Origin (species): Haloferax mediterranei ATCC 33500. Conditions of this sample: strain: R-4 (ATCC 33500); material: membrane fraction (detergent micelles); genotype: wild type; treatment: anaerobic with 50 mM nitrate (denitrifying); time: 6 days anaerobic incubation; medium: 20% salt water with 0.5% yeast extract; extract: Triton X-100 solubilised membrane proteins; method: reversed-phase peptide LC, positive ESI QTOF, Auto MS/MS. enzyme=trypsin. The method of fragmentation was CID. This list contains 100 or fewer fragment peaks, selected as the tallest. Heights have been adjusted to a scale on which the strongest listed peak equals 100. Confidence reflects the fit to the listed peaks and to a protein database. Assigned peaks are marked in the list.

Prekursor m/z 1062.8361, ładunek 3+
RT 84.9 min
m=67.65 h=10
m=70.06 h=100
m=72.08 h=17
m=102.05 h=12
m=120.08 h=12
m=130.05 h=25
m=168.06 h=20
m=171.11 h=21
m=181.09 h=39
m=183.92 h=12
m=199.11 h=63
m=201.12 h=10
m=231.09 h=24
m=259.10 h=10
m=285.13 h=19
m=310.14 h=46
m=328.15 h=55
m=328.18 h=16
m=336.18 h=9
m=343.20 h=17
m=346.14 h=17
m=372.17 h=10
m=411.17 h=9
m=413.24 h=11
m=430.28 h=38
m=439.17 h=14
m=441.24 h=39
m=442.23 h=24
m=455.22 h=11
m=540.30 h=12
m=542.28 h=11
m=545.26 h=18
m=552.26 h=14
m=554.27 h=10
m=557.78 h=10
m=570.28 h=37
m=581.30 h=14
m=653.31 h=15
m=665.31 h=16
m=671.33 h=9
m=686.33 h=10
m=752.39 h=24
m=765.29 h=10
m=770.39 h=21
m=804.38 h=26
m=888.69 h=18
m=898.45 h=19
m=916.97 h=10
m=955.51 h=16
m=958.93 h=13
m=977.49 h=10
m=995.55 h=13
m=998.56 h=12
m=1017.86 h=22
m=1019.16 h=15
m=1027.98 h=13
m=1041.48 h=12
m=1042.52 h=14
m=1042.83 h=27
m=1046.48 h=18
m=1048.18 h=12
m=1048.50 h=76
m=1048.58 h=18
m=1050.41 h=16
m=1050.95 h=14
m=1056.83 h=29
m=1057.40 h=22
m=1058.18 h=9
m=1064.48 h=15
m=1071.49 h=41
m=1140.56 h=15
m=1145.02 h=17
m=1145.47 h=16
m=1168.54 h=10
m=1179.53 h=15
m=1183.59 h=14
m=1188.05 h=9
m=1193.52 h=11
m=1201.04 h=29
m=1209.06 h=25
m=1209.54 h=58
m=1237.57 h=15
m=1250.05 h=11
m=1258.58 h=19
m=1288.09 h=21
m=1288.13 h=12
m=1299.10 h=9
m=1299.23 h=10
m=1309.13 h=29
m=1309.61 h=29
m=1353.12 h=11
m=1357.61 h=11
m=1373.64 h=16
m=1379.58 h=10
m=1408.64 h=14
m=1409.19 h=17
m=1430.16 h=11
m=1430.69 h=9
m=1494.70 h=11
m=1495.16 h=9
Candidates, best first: unidentified